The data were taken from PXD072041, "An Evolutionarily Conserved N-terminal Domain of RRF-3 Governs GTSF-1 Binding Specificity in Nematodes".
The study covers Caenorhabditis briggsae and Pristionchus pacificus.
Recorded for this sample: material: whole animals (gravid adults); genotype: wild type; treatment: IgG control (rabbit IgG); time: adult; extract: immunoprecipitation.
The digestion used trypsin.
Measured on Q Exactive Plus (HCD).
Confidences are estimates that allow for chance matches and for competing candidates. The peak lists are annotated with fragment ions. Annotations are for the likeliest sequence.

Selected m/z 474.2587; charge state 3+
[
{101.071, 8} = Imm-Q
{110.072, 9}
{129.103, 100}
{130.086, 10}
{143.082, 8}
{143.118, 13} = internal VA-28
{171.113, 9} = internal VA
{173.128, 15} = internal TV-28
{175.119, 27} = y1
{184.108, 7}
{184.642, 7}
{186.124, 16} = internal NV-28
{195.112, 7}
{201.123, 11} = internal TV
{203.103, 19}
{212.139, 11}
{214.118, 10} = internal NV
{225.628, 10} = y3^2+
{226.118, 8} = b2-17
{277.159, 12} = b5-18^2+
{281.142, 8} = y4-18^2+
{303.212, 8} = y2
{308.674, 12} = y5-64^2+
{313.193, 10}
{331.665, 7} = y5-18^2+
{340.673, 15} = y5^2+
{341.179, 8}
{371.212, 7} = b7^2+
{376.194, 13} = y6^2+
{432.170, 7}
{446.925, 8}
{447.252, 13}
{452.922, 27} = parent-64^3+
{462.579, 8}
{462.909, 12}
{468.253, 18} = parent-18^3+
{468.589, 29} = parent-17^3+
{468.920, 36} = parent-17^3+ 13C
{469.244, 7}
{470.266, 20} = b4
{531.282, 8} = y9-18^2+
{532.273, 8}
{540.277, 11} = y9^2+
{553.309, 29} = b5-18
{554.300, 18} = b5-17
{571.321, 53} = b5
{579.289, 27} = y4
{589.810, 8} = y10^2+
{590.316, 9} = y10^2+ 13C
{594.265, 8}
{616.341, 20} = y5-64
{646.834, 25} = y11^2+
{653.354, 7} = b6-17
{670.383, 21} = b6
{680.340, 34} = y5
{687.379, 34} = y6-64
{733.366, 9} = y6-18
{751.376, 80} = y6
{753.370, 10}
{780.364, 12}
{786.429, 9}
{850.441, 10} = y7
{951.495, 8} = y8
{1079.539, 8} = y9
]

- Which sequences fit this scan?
  KNVQTVATEM[Oxidation]KR
Confidence in the match: confident

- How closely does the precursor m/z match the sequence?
  Taking 474.2574 as the calculated m/z, the error equals +2.7 ppm.

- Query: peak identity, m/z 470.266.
  At m/z 470.266: b4, corresponding to the first 4 residues (KNVQ), charge 1+.

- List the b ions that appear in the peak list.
  b4, b5, b6 and b7.

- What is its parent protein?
  ATP synthase subunit b (WBGene00089743, A0A454Y653, Pristionchus pacificus), residues 244 to 255.